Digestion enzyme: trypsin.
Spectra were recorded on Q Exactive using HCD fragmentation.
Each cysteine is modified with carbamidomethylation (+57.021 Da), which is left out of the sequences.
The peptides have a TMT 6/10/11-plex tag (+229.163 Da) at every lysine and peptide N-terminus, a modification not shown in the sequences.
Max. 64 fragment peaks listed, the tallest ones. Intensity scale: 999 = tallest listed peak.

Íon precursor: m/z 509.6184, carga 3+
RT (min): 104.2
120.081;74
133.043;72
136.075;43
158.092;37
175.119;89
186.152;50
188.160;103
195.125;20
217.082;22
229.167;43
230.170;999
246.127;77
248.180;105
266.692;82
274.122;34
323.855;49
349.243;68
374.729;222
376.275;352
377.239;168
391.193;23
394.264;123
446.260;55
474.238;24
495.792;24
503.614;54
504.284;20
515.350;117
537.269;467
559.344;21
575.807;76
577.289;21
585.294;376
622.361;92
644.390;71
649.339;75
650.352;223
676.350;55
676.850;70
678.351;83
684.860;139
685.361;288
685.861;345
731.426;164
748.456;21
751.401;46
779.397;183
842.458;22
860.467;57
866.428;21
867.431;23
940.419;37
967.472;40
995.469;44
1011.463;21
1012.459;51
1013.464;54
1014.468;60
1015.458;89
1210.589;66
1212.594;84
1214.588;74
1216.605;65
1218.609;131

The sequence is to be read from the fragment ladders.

With a charge of 3+, the precursor at m/z 509.6184 amounts to 1525.833 Da as a neutral molecule.

b fragments, read from the N-terminus, starting with one proton (1.007):
b1 377.239: +376.232 = F with the terminal +229.16
b2 537.269: +160.030 = C(+57.02)
b3 650.352: +113.083 = L/I
b4 779.397: +129.045 = E
b5 866.428: +87.031 = S
b6 995.469: +129.041 = E
Between the last b ion and the whole peptide (MH+ - H2O): 513.36 = a gap consistent with K(+229.16) + R

Result: FCLESE{513.36}, incomplete where a mass is shown. L is written for L/I.

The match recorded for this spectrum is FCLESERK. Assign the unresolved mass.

Gap 513.36 -> RK[+229.1629] (513.359)
The whole peptide comes to 1525.833 Da, against 1525.833 measured.

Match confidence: firm
Explained peaks: y1 = 376.275, y2^2 = 266.692, y4 = 748.456, y4^2 = 374.729, y6^2 = 495.792, y7^2 = 575.807, b1 = 377.239, b2 = 537.269, b3 = 650.352, b4 = 779.397, b5 = 866.428, b6 = 995.469, y2-NH3 = 515.350, y3-NH3 = 644.390, y4-NH3 = 731.426, y5-NH3 = 860.467, a1 = 349.243, a3 = 622.361, a4 = 751.401, a6 = 967.472, parent-H2O^3 = 503.614, Imm-F = 120.081, Imm-C(cam) = 133.043, whole tag = 230.170, b5 13C = 867.431